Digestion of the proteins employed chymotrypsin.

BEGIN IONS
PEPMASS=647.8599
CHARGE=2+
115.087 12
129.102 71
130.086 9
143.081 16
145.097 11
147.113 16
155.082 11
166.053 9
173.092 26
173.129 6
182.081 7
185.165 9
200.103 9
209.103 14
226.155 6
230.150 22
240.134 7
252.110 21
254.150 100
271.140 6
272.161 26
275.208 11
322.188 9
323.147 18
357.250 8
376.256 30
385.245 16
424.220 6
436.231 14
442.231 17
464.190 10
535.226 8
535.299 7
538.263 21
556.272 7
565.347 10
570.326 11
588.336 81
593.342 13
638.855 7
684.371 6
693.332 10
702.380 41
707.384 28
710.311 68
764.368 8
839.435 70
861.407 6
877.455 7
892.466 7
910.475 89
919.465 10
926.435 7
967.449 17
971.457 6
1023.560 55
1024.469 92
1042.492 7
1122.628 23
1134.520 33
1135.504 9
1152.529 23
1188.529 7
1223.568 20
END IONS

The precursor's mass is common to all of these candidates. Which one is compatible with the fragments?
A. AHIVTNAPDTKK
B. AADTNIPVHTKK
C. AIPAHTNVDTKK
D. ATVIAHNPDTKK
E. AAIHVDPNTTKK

ATVIAHNPDTKK (D). b and y ions matched in the spectrum: 8 for A, 5 for B, 4 for C, 15 for D and 5 for E.

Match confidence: 99%
Peak annotations: 129.102 y1-18; 130.086 y1-17; 145.097 a2; 147.113 y1; 155.082 b2-18; 173.092 b2; 209.103 internal AH; 230.150 internal TK; 252.110 internal HN; 254.150 b3-18; 272.161 b3; 275.208 y2; 322.188 internal IAH; 323.147 internal AHN; 357.250 a4; 376.256 y3; 385.245 b4; 436.231 internal IAHN; 442.231 internal PDTK; 464.190 internal HNPD; 565.347 a6; 570.326 y5-18; 588.336 y5; 593.342 b6; 638.855 precursor-18^2; 684.371 y6-18; 702.380 y6; 707.384 b7; 839.435 y7; 892.466 y8-18; 910.475 y8; 919.465 b9; 1023.560 y9; 1122.628 y10